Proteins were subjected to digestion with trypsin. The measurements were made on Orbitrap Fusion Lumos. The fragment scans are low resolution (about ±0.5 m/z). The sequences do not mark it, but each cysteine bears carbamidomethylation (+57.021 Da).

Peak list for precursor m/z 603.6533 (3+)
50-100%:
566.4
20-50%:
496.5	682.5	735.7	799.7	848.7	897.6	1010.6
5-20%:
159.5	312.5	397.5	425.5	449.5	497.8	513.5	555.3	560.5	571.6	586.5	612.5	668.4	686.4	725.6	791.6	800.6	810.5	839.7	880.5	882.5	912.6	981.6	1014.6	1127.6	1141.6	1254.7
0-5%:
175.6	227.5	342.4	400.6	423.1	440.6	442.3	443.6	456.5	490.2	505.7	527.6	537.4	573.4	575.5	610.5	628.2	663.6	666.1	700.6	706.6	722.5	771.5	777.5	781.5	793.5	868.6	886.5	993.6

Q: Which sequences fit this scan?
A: IPEGSALMLSQWAIHR
Reliability: 99%
Other contenders: none

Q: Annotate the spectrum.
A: 397.5 -> b4, 425.5 -> y3, 449.5 -> y7++, 496.5 -> y4, 555.3 -> b6, 566.4 -> y15+++, 571.6 -> y9++, 628.2 -> y10++, 663.6 -> y11++, 668.4 -> b7, 682.5 -> y5, 735.7 -> y13++, 781.5 -> b8-H2O, 793.5 -> y6-NH3, 799.7 -> y14++ or b8, 810.5 -> y6, 848.7 -> y15++, 880.5 -> y7-NH3, 897.6 -> y7, 912.6 -> b9, 981.6 -> b10-H2O, 1010.6 -> y8, 1127.6 -> b11, 1141.6 -> y9, 1254.7 -> y10

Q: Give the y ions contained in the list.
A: y3, y4, y5, y6, y7, y8, y9, y10, y11, y13 and y15.

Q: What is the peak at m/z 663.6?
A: The identity of the m/z 663.6 peak is y11++: the last 11 residues (ALMLSQWAIHR), charge 2+.

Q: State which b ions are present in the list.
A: b4, b6, b7, b9 and b11.

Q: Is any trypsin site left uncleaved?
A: No site was missed.